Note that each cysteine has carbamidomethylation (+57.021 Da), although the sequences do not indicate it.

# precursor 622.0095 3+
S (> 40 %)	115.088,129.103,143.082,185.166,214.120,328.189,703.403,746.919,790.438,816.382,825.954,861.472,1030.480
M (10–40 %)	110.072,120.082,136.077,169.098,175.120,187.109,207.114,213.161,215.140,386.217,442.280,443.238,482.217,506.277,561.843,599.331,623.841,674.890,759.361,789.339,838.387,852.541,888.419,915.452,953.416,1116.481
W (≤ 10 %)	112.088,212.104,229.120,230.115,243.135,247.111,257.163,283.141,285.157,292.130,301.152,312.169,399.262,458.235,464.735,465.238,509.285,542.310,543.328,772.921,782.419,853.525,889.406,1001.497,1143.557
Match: AAAASSGPENRPLVTPLGR - 99%
Share of listed intensity explained: 52% | From protein: Nuc2p (NUC2, Q5AH07) | Species: Candida albicans | Neutral mass: 1863.007 Da | Cleavage: one end was not made by the enzyme
Identified fragments:
| m/z | ion |
|---|---|
| 112.09 | immonium R-NH3 |
| 115.09 | a2 |
| 143.08 | b2 |
| 175.12 | y1 |
| 185.17 | LV-CO internal |
| 212.10 | AAS-H2O internal |
| 213.16 | LV internal |
| 214.12 | b3 |
| 230.12 | AAS internal |
| 257.16 | a4 |
| 285.16 | b4 |
| 301.15 | AAAS internal |
| 442.28 | y4 |
| 543.33 | y5 |
| 561.84 | y10(2+) |
| 674.89 | y12(2+) |
| 703.40 | y13(2+) |
| 746.92 | y14(2+) |
| 790.44 | y15(2+) |
| 825.95 | y16(2+) |
| 852.54 | y8 |
| 861.47 | y17(2+) |

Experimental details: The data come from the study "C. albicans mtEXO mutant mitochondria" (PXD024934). This one is from Candida albicans. Sample conditions: material: isolated mitochondria; extract: FASP trypsin digest. Peptides were generated by digestion with trypsin. Instrument: LTQ Orbitrap Elite, HCD.